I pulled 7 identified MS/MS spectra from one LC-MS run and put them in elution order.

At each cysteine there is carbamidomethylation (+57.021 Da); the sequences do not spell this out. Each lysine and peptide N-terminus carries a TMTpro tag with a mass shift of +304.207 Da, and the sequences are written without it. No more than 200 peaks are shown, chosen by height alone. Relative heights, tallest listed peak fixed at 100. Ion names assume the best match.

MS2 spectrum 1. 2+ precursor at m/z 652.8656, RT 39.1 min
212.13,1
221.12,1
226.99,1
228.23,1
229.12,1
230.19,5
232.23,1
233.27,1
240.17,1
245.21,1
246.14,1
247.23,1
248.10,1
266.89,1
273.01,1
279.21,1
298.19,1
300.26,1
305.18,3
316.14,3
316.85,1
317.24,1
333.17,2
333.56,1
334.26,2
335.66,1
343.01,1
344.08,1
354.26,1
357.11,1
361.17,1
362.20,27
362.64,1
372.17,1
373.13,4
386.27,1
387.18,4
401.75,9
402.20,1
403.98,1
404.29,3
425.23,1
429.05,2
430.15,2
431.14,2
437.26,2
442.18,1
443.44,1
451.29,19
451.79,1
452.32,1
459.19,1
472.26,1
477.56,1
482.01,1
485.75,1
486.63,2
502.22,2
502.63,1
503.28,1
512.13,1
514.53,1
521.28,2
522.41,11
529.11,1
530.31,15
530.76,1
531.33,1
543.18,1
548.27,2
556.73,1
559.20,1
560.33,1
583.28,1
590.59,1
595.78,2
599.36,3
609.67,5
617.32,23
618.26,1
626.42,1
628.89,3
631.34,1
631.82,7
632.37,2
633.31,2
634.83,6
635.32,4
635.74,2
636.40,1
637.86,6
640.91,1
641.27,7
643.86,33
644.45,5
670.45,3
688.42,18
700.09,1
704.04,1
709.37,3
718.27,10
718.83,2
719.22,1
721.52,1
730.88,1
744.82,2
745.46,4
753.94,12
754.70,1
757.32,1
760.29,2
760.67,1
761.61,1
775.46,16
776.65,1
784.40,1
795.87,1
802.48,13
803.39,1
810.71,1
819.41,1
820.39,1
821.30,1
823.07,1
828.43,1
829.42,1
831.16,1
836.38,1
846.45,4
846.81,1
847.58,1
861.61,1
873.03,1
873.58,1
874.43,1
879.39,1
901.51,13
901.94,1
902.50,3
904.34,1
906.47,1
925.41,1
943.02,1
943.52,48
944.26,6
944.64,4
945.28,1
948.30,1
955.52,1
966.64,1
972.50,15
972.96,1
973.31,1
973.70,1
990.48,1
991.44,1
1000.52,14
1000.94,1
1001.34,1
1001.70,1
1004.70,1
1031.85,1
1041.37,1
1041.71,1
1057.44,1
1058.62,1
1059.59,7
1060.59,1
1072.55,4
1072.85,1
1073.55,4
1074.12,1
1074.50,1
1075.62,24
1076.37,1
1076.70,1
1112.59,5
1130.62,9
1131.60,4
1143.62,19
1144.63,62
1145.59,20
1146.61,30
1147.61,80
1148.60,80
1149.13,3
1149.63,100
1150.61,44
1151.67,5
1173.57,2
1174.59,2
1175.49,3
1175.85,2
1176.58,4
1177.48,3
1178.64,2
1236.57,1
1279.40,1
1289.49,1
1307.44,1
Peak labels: y3-NH3 at 316.14, a1 at 334.26, b1 at 362.20, y4-NH3 at 387.18, y4 at 404.29, b3 at 530.31, b4 or y7 at 617.32, parent-H2O 2+ at 643.86, b5 or y8 at 688.42, b6 at 745.46, y9 at 775.46, y9 M+1 at 776.65, b7 at 802.48, b7 M+1 at 803.39, y10 at 846.45, b8 at 901.51, y11 at 943.52, b9 at 972.50, b10 at 1059.59, b10 M+1 at 1060.59, b11-H2O at 1112.59, b11 at 1130.62, b11 M+1 at 1131.60
Assignment: GPASAGGVASAR
Estimated confidence: secure, 99%
Alternative assignments: -
PTMs: only the fixed ones | Precursor mass error: -0.2 ppm | Source protein: Putative esterase (KY5_2483, A0A291Q6Z8) | Observed mass: 1303.717 Da

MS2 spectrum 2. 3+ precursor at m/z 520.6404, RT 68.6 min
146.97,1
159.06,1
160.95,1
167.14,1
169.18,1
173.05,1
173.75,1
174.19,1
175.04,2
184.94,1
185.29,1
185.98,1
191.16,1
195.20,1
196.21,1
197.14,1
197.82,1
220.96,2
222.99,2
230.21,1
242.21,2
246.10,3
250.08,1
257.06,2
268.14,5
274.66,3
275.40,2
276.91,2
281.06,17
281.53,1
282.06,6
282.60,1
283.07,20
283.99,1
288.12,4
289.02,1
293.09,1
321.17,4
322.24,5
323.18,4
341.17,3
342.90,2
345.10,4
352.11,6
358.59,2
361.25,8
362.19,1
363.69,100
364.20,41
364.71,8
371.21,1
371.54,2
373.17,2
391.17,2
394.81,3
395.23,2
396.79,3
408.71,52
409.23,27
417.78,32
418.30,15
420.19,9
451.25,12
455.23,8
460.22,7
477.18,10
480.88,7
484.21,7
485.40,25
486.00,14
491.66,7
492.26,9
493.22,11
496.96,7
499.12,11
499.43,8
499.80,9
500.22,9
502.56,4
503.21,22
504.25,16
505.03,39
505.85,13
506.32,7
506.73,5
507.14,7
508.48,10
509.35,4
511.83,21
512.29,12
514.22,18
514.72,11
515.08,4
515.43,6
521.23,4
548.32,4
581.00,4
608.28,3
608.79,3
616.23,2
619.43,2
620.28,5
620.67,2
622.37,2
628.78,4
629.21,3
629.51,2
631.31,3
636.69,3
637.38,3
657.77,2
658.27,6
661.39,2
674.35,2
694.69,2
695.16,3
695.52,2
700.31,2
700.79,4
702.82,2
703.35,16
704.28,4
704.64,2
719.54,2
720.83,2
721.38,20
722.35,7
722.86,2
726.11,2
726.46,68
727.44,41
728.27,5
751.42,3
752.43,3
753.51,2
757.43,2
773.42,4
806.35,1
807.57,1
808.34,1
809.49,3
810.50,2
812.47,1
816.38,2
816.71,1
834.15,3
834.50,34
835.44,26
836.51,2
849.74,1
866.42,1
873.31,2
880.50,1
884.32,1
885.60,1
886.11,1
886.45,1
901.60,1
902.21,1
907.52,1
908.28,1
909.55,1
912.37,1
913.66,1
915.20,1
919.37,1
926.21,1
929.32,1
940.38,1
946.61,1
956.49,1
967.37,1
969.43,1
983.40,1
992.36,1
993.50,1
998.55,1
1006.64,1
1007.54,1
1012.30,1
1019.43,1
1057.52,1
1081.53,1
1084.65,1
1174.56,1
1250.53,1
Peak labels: y2 at 246.10, y3 at 345.10, b4 2+ at 361.25, y7 2+ at 363.69, b5 2+ at 417.78, b1 at 418.30, y8 2+ at 420.19, b7-H2O 2+ at 486.00, y10-H2O 2+ at 512.29, parent-H2O 3+ at 514.72, y6 at 629.51, b4-H2O at 703.35, b4-H2O M+1 at 704.28, b4 at 721.38, b4 M+1 at 722.35, y7 at 726.46, y7 M+1 at 727.44, b5 at 834.50
Assignment: LTDSLPGQVVAR
Estimated confidence: secure, 98%
Alternative assignments: -
PTMs: only the fixed ones | Precursor mass error: -0.6 ppm | Source protein: PAC2 family protein (KY5_1950c, A0A291Q5Z8) | Observed mass: 1558.899 Da

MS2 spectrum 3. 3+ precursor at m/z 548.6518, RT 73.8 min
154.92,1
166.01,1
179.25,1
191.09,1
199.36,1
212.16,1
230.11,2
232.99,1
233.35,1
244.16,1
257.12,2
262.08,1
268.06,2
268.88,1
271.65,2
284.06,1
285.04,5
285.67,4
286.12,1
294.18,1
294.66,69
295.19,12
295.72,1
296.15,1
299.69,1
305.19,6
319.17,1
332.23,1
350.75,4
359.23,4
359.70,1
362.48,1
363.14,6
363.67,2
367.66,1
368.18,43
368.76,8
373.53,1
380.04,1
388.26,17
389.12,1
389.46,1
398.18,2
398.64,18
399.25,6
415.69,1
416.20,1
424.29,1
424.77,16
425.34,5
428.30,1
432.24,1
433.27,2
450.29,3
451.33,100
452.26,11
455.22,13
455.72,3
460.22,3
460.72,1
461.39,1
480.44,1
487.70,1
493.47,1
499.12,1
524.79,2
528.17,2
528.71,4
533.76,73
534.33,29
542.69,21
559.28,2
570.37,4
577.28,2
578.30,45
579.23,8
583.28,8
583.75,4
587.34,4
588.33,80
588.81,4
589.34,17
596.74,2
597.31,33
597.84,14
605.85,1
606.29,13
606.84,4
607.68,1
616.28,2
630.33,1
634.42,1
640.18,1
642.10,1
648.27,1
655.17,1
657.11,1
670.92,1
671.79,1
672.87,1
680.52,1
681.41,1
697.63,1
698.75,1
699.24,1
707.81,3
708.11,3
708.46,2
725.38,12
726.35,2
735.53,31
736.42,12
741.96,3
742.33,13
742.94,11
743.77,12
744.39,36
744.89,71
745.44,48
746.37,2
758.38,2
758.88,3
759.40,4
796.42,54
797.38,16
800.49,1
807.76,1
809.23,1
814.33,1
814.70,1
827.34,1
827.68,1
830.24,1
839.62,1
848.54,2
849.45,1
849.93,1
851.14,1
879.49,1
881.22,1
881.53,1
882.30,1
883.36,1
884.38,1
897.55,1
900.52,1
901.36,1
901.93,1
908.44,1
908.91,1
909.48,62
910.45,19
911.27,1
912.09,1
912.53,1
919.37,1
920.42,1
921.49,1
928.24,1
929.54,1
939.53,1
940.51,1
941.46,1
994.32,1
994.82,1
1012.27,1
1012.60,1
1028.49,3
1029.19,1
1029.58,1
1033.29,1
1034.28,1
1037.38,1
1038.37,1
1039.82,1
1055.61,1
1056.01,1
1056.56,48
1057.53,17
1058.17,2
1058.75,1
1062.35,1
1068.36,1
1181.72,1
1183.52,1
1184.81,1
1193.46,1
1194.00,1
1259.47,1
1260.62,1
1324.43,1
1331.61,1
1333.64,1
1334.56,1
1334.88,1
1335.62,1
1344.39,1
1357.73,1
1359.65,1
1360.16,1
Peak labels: y2 2+ at 294.66, b4 2+ at 363.14, y3 2+ at 368.18, b5 2+ at 398.64, y4 2+ at 424.77, y1 at 451.33, y1 M+1 at 452.26, b6 2+ at 455.22, y5 2+ at 460.22, b7 2+ at 528.71, y6 2+ at 533.76, parent-H2O 3+ at 542.69, y2-H2O at 570.37, b3 at 578.30, b3 M+1 at 579.23, y2 at 588.33, b8 2+ at 597.31, b4 at 725.38, b4 M+1 at 726.35, y3 at 735.53, y3 M+1 at 736.42, b5 at 796.42, b5 M+1 at 797.38, b6 at 909.48, b6 M+1 at 910.45, b7 at 1056.56, b7 M+1 at 1057.53
Assignment: GTDFALFHK
Estimated confidence: secure, 99%
Alternative assignments: -
PTMs: only the fixed ones | Precursor mass error: +0.5 ppm | Source protein: Putative sialidase (KY5_7050c, A0A291QKH3) | Observed mass: 1642.934 Da

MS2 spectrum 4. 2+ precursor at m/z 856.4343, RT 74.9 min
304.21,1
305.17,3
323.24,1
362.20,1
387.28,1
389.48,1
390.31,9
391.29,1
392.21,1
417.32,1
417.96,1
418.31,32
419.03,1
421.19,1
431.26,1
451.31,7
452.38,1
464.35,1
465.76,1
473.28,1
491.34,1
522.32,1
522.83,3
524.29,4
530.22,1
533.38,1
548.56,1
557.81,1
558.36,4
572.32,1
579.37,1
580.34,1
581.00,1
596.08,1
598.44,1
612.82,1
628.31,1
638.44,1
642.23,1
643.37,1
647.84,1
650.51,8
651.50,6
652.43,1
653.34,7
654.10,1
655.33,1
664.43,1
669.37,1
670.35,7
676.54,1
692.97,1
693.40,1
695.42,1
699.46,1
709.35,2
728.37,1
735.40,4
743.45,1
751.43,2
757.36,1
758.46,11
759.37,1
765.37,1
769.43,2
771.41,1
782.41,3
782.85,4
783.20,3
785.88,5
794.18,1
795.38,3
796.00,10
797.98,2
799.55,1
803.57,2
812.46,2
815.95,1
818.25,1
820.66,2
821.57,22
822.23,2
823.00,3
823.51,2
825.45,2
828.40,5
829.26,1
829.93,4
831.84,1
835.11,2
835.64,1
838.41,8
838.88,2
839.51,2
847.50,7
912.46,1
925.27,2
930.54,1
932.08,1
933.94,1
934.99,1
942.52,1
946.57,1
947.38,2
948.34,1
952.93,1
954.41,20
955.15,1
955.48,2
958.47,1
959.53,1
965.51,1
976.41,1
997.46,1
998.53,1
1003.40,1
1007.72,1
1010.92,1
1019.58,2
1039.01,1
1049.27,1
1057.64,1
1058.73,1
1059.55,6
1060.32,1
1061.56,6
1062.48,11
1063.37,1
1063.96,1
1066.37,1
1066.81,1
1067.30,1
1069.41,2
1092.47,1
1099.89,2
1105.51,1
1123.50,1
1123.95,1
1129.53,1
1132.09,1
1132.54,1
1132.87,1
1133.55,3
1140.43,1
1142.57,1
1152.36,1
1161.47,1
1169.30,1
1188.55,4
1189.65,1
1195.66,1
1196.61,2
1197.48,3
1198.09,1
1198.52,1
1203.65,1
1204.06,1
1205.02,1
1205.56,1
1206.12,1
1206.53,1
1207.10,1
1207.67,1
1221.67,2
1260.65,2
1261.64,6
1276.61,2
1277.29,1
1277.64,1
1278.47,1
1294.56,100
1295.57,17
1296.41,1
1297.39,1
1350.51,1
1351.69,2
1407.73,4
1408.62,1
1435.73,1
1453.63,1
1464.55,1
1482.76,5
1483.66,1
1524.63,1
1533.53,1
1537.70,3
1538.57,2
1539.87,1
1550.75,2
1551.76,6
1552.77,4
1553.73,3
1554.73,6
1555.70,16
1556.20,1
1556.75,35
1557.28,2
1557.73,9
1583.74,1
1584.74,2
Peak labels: a1 at 390.31, b1 at 418.31, y3 at 524.29, y4 at 653.34, b5 at 758.46, b5 M+1 at 759.37, y5 at 782.41, parent-H2O 2+ at 847.50, y7 at 954.41, b8 at 1059.55, b9 at 1188.55, b9 M+1 at 1189.65, y10 at 1197.48, y11 at 1294.56, y11 M+1 at 1295.57, b10 at 1351.69, b11 at 1537.70, b11 M+1 at 1538.57
Assignment: LPGADTAEEYWR
Estimated confidence: secure, 99%
Alternative assignments: -
PTMs: only the fixed ones | Precursor mass error: +0.2 ppm | Source protein: Malonyl CoA-acyl carrier protein transacylase (KY5_2299c, A0A291Q757) | Observed mass: 1710.854 Da

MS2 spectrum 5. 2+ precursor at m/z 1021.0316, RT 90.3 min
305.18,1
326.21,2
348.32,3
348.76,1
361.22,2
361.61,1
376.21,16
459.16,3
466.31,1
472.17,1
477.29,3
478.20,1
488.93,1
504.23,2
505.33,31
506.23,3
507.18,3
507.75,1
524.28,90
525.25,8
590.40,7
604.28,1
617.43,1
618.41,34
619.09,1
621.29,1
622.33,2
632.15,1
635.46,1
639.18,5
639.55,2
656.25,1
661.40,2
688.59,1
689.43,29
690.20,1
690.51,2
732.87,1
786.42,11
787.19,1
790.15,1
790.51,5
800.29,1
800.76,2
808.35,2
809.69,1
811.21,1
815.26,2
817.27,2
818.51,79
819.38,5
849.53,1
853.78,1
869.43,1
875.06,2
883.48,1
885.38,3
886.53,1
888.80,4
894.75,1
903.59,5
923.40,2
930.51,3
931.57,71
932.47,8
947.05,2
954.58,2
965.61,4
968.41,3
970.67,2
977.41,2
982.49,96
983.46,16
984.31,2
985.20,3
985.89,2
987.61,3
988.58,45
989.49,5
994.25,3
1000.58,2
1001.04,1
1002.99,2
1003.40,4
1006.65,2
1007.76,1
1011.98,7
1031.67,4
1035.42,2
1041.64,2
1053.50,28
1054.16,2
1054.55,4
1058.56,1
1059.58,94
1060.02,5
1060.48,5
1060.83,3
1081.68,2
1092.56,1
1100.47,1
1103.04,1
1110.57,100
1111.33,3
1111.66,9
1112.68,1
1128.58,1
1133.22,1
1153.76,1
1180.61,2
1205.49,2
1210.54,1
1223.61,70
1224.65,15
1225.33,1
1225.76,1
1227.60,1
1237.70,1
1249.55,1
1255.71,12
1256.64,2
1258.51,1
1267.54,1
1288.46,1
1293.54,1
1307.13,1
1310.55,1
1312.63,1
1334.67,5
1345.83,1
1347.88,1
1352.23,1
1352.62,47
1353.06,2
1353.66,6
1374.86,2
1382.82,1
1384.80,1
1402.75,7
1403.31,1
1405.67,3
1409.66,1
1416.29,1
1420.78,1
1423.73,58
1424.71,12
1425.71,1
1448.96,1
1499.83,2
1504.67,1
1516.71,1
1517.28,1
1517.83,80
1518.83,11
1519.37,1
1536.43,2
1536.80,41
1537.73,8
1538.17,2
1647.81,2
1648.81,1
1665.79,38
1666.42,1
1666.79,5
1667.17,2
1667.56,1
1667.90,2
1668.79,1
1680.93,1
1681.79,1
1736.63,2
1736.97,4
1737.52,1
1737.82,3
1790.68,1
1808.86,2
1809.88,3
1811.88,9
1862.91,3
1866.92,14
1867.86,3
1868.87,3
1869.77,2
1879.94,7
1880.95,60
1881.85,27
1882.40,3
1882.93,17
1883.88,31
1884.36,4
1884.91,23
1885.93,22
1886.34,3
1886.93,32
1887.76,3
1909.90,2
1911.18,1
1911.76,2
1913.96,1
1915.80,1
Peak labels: a1 at 348.32, y3 at 361.22, b1 at 376.21, a2 at 477.29, b2 at 505.33, y4-NH3 at 507.18, y4 at 524.28, y4 M+1 at 525.25, a3 at 590.40, b3 at 618.41, y5-NH3 at 622.33, y5 at 639.18, a4 at 661.40, b4 at 689.43, y6 at 786.42, a5 at 790.51, b5 at 818.51, b5 M+1 at 819.38, y7 at 885.38, y7 M+1 at 886.53, a6 at 903.59, b6 at 931.57, b6 M+1 at 932.47, b7-H2O at 970.67, y8 at 982.49, y8 M+1 at 983.46, b7 at 988.58, b7 M+1 at 989.49, a8 at 1031.67, y9 at 1053.50, b8 at 1059.58, y10 at 1110.57, y11 at 1223.61, y11 M+1 at 1224.65, b10 at 1255.71, b10 M+1 at 1256.64, y12-H2O at 1334.67, y12 at 1352.62, b11 at 1402.75, y13-H2O at 1405.67, y13 at 1423.73, y13 M+1 at 1424.71, b12 at 1517.83, y14 at 1536.80, y14 M+1 at 1537.73, y15-H2O at 1647.81, y15 at 1665.79, b15 at 1866.92, b15 M+1 at 1867.86
Assignment: AELAELGAPVFDYGER
Estimated confidence: secure, 99%
Alternative assignments: -
PTMs: only the fixed ones | Precursor mass error: -0.1 ppm | Source protein: FAD-binding domain-containing protein (KY5_0682c, A0A291Q1T5) | Observed mass: 2040.049 Da

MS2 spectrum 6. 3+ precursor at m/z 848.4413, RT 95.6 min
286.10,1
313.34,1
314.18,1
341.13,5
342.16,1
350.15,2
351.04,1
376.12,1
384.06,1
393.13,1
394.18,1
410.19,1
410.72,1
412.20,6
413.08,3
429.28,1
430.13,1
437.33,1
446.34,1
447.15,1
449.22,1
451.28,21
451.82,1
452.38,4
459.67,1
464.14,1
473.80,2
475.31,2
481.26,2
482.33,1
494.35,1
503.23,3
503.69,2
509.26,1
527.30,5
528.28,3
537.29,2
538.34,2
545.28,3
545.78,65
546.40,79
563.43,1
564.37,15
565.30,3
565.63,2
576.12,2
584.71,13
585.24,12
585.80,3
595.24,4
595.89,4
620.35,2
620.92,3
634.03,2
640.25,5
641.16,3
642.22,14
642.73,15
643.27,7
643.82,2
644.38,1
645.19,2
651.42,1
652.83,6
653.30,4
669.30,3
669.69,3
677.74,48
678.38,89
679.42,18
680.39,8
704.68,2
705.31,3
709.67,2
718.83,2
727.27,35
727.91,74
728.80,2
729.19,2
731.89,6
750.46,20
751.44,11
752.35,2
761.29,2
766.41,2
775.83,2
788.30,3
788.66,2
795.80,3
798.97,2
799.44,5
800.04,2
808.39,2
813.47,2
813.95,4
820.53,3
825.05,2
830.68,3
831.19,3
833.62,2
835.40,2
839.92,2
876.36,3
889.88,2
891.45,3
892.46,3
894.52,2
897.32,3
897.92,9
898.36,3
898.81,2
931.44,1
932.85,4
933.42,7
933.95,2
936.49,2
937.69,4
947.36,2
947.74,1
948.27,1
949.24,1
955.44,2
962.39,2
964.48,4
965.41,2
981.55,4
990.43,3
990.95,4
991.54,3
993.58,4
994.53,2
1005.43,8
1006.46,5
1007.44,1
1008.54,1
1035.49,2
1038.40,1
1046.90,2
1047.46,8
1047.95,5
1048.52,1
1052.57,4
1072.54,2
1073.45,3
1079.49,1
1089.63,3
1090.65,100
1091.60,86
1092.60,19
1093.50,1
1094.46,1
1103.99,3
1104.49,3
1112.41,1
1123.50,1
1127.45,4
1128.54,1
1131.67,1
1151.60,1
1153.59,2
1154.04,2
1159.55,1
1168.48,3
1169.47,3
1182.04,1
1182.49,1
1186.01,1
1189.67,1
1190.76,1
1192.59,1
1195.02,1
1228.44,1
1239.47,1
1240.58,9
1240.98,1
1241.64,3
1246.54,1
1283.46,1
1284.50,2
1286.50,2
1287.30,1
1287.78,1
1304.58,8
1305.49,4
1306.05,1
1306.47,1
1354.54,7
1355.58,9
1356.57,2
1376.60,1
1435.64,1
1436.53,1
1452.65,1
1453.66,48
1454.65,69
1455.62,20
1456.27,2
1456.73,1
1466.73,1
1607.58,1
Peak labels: y1 at 451.28, y7 2+ at 545.78, y2-H2O at 546.40, y2 at 564.37, y2 M+1 at 565.30, b7 2+ at 584.71, b8 2+ at 642.73, b9 2+ at 677.74, y3 at 679.42, y3 M+1 at 680.39, b4 at 705.31, b10 2+ at 727.27, y4 at 750.46, y4 M+1 at 751.44, b5 at 891.45, b13 2+ at 897.92, y5 at 936.49, b15 2+ at 990.43, y6 at 993.58, y6 M+1 at 994.53, b6 at 1005.43, b6 M+1 at 1006.46, b16 2+ at 1047.46, y7 at 1090.65, b7 at 1168.48, b7 M+1 at 1169.47, b9 at 1354.54, b10 at 1453.66
Assignment: GIDDWNYDAVPGWADLK
Estimated confidence: secure, 99%
Alternative assignments: -
PTMs: only the fixed ones | Precursor mass error: +1.2 ppm | Source protein: MrfA-like Zn-binding domain-containing protein (KY5_6043, A0A291QH79) | Observed mass: 2542.302 Da

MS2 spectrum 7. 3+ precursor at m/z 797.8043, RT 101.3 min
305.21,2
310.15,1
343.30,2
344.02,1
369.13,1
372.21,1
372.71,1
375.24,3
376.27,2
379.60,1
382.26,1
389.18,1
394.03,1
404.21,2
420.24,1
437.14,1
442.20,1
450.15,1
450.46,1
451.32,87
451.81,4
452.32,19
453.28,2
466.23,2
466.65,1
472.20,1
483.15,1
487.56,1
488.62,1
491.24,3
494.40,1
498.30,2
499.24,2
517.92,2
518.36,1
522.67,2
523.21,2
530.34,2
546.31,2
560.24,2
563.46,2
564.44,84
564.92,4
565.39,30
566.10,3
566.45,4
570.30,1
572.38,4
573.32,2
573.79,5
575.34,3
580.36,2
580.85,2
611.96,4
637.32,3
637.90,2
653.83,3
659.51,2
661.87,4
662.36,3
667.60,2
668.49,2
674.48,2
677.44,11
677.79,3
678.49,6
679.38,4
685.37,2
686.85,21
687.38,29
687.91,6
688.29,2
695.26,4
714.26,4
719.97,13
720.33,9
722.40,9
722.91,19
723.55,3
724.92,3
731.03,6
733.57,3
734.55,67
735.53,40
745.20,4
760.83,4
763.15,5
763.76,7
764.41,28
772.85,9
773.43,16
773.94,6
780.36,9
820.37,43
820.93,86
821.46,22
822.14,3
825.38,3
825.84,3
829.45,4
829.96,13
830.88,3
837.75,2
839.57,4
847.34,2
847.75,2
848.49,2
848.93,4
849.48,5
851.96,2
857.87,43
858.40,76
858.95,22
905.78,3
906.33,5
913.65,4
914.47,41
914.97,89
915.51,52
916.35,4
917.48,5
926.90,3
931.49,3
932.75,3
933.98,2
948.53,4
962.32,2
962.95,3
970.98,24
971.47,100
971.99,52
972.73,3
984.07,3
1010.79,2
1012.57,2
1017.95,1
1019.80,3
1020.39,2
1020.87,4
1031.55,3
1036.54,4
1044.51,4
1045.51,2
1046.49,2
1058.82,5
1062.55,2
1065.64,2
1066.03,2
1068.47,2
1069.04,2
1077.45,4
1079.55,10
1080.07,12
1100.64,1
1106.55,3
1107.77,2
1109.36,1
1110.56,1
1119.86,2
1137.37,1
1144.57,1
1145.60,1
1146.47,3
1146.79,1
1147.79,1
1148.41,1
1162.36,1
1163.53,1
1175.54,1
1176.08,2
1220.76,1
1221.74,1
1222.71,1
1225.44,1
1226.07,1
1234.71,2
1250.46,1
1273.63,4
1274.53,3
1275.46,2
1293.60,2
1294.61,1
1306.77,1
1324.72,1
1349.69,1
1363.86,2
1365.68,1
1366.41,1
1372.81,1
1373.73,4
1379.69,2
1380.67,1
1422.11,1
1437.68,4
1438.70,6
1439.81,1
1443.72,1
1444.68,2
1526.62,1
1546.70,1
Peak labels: y1 at 451.32, b2 at 491.24, y2 at 564.44, y10 2+ at 674.48, y3 at 677.44, b10 2+ at 686.85, y11 2+ at 731.03, y4 at 734.55, y4 M+1 at 735.53, b12 2+ at 772.85, b13-H2O 2+ at 820.37, y5 at 847.75, b14 2+ at 858.40, b15 2+ at 914.97, b6 at 931.49, y6 at 948.53, b16 2+ at 971.47, y7 at 1019.80, b7 at 1044.51, b7 M+1 at 1045.51, b9 at 1273.63, b9 M+1 at 1274.53
Assignment: GEPLDDLTQVATIGLIK
Estimated confidence: secure, 99%
Alternative assignments: -
PTMs: only the fixed ones | Precursor mass error: -0.3 ppm | Observed mass: 2390.391 Da

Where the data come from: Taxon: Streptomyces formicae. Sample details: material: whole-cell biomass; medium: SFM agar; time: 5 days growth. Proteolysis was carried out with trypsin. The fragmentation method was CID, and the measurements were made on Orbitrap Eclipse. Expect fragment mass errors of up to 0.5 m/z.